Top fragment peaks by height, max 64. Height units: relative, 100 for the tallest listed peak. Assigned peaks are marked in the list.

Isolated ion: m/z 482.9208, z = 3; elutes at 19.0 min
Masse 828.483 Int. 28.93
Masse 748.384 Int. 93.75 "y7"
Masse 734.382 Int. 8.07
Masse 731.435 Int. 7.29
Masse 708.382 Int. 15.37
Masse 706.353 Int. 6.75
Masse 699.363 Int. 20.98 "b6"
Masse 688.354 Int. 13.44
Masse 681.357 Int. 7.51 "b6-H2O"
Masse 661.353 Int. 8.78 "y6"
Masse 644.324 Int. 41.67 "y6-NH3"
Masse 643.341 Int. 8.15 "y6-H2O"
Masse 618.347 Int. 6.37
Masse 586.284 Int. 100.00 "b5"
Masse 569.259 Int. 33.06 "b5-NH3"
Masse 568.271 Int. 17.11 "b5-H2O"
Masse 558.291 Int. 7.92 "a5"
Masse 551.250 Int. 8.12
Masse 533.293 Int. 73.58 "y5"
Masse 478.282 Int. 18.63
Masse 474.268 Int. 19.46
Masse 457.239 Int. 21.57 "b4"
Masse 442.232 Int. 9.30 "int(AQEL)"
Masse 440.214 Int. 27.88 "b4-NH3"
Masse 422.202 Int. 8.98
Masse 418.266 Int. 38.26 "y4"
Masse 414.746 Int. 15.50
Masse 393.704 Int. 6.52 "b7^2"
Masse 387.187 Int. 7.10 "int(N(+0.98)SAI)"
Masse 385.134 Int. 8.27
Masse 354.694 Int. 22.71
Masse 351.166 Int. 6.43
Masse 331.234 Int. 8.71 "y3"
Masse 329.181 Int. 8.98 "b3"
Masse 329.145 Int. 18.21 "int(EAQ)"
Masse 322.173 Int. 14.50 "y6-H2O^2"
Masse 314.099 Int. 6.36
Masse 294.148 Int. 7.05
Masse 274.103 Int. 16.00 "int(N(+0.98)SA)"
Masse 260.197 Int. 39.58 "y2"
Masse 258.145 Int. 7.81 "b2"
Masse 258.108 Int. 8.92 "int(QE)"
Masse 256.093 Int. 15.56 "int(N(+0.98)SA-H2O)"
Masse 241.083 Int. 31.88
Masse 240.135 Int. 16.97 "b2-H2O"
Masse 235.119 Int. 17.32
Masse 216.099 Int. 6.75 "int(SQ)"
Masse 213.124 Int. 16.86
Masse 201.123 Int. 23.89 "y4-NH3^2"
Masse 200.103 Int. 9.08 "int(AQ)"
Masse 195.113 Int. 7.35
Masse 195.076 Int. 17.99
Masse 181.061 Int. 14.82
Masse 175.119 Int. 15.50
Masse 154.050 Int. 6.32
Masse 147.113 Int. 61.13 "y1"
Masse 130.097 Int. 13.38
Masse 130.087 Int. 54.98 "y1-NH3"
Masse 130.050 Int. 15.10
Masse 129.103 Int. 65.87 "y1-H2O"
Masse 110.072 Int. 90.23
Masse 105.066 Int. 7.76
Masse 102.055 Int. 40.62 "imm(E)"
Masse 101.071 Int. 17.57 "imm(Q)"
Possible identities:
1. KEAQELSQN(+0.98)SAIK	99%
Theoretical neutral mass: 1445.7362 Da | Mass error: +3.0 ppm

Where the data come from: The specimen is from Homo sapiens. Proteolytic enzyme: trypsin. Acquired with HCD fragmentation.